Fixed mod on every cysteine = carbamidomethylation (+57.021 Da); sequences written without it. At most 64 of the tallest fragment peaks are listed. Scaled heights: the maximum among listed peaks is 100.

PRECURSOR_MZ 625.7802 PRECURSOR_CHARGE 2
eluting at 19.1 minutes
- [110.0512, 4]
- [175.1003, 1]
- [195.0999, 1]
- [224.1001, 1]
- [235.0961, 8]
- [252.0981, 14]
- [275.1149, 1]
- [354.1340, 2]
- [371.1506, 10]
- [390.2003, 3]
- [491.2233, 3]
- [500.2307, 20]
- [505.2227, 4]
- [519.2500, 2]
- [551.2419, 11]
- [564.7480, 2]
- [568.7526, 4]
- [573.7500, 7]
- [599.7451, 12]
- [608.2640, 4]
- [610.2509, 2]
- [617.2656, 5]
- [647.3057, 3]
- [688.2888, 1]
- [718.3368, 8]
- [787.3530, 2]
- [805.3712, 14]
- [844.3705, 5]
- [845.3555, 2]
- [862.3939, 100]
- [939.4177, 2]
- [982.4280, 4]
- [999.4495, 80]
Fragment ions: y3 at 390.20 | y4 at 519.25 | y5 at 647.31 | y6 at 718.34 | y7 at 805.37 | y8 at 862.39 | y9 at 999.45 | y9²⁺ at 500.23 | y10²⁺ at 568.75 | y7-H2O at 787.35 | y8-H2O at 844.37 | y8-NH3 at 845.36 | y9-NH3 at 982.43 | y9-H2O²⁺ at 491.22 | b3-H2O at 371.15 | precursor-NH3²⁺ at 617.27
Best hit: NHHGSAQEQSR (99%)
Formula: C48H75N21O19
Calculated monoisotopic mass: 1249.5548 Da
Share of listed intensity explained: 77%
Bond coverage: 8 of 10
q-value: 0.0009
Organism: Homo sapiens
Neutral mass: 1249.546 Da
Stretches of unproven order: Q9-R11

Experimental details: The material is from Homo sapiens. Experimental condition: material: skin tissue, formalin-fixed paraffin-embedded, laser-capture microdissected; clinical group: normal skin. Protein digestion was performed with trypsin. Spectra from LTQ Orbitrap.